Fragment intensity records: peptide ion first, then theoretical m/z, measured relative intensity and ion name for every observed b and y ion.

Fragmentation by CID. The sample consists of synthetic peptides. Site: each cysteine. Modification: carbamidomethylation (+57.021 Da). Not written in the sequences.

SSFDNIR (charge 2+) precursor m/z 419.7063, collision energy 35
751.373 [20] y6+
664.294 [1000] b6+
551.210 [10] b5+
517.273 [330] y4+
437.167 [40] b4+
402.246 [140] y3+
376.190 [90] y6++
322.140 [20] b3+
288.203 [50] y2+
175.119 [330] y1+

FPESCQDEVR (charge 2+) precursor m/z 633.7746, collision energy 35
1119.474 [30] y9+
1092.430 [30] b9+
1022.421 [270] y8+
993.362 [90] b8+
893.378 [390] y7+
864.319 [90] b7+
806.346 [130] y6+
749.292 [20] b6+
646.315 [70] y5+
621.234 [30] b5+
560.240 [1000] y9++
518.257 [100] y4+
461.203 [30] b4+
447.193 [10] y7++
403.230 [130] y3+
374.171 [70] b3+
274.187 [160] y2+
245.128 [70] b2+

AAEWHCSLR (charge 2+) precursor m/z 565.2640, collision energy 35
987.447 [210] y7+
955.409 [120] b8+
858.404 [450] y6+
842.325 [60] b7+
755.293 [100] b6+
672.325 [1000] y5+
595.262 [350] b5+
535.266 [820] y4+
529.745 [410] y8++
494.227 [490] y7++
478.208 [20] b8++
458.203 [210] b4+
429.706 [830] y6++
421.666 [150] b7++
375.235 [180] y3+
336.666 [220] y5++
298.135 [40] b5++
288.203 [40] y2+
272.124 [160] b3+
175.119 [70] y1+

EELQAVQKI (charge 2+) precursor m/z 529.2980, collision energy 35
928.546 [42] y8+
926.494 [181] b8+
799.504 [500] y7+
798.399 [444] b7+
686.420 [319] y6+
670.341 [431] b6+
571.272 [139] b5+
558.361 [1000] y5+
500.235 [208] b4+
487.324 [597] y4+
464.777 [97] y8++
463.751 [722] b8++
400.255 [264] y7++
388.255 [1000] y3+
372.177 [181] b3+
343.713 [83] y6++
260.197 [764] y2+
259.092 [139] b2+

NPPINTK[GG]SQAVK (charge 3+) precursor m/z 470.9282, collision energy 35
648.867 [230] y11++
637.330 [20] b6+
632.836 [60] b11++
600.341 [1000] y10++
583.302 [30] b10++
551.814 [10] y9++
536.283 [30] b5+
532.309 [230] y5+
495.272 [40] y8++
445.277 [370] y4+
440.238 [290] b7++
438.251 [70] y7++
422.240 [70] b4+
387.727 [20] y6++
317.218 [40] y3+
246.181 [30] y2+
212.103 [70] b2+
147.113 [30] y1+

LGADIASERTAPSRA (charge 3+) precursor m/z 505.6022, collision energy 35
701.358 [1000] y14++
672.847 [450] y13++
637.328 [420] y12++
602.326 [20] y6+
579.815 [290] y11++
543.283 [100] b11++
541.298 [30] b6+
523.273 [400] y10++
487.754 [130] y9++
470.261 [90] b5+
457.241 [30] b9++
444.238 [40] y8++
430.241 [140] y4+
379.717 [20] y7++
357.177 [90] b4+
242.150 [30] b3+
171.113 [60] b2+

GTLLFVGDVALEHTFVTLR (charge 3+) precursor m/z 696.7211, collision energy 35
1002.537 [10] y8+
973.535 [30] b10+
965.543 [80] y17++
957.522 [20] b18++
909.001 [360] y16++
902.498 [20] b9+
873.494 [30] y7+
852.459 [1000] y15++
850.456 [20] b16++
800.922 [30] b15++
778.925 [520] y14++
736.435 [30] y6+
729.391 [690] y13++
727.388 [20] b14++
688.403 [50] b7+
676.864 [180] b13++
643.367 [110] y11++
635.388 [30] y5+
631.381 [130] b6+
593.833 [50] y10++
558.314 [120] y9++
532.313 [80] b5+
501.772 [10] y8++
488.319 [50] y4+
437.251 [20] y7++
389.251 [10] y3+
385.245 [60] b4+
288.203 [10] y2+
272.160 [40] b3+

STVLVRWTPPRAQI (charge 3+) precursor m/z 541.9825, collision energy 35
968.531 [20] y8+
943.536 [100] b8+
842.488 [40] b7+
782.452 [30] y7+
768.954 [20] y13++
746.923 [180] b13++
718.430 [730] y12++
682.893 [380] b12++
681.404 [970] y6+
668.896 [900] y11++
656.409 [80] b6+
647.375 [110] b11++
612.354 [530] y10++
584.352 [130] y5+
569.324 [20] b10++
562.820 [110] y9++
520.798 [190] b9++
500.308 [40] b5+
487.299 [30] y4+
484.769 [60] y8++
472.272 [1000] b8++
421.748 [40] b7++
401.239 [80] b4+
391.730 [70] y7++
341.206 [330] y6++
328.708 [40] b6++
288.155 [50] b3+
260.160 [20] y2+
244.153 [40] y4++
189.087 [60] b2+

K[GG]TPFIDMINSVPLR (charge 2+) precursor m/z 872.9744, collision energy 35
1570.830 [10] b13+
1502.804 [20] y13+
1401.756 [1000] y12+
1360.693 [260] b11+
1304.703 [30] y11+
1261.625 [30] b10+
1174.593 [40] b9+
1157.635 [150] y10+
1060.550 [80] b8+
1044.551 [260] y9+
947.466 [30] b7+
929.524 [130] y8+
816.425 [120] b6+
798.483 [100] y7+
751.905 [30] y13++
701.398 [260] b5+
685.399 [160] y6+
588.314 [30] b4+
571.356 [80] y5+
484.324 [50] y4+
474.236 [10] b7++
385.256 [350] y3+
344.193 [170] b2+